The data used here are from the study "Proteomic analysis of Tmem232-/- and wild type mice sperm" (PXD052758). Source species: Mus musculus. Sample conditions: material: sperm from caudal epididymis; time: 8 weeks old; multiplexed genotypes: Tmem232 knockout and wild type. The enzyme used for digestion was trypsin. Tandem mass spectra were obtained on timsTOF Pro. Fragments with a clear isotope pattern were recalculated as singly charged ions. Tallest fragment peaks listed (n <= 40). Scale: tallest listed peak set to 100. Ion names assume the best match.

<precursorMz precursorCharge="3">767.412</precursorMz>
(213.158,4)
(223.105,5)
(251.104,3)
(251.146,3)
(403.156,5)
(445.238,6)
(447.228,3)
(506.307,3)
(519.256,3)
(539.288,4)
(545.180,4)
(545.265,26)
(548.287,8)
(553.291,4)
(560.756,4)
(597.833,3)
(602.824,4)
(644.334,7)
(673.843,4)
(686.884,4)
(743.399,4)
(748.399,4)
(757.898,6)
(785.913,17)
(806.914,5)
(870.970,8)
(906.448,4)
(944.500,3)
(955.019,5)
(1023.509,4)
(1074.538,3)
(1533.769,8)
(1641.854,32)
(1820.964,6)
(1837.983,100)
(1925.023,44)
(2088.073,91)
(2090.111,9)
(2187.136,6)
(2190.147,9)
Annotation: 545.265 y5 | 644.334 y6 +V | 743.399 y7 +V | 785.913 y15²⁺ | 1641.854 y16 +A | 870.970 y17²⁺ +V | 1837.983 y18 +P | 1925.023 y19 +S | 2088.073 y20 +Y | 2187.136 y21 +V | 213.158 b2 +IV | 748.399 y14-H2O²⁺ | 1820.964 y18-NH3 | 445.238 b4-H2O | 251.104 internal YS
First choice: IVYSPVAGTRPSESIVVPGN(deam)TR, less likely
Precursor neutral mass: 2299.214 Da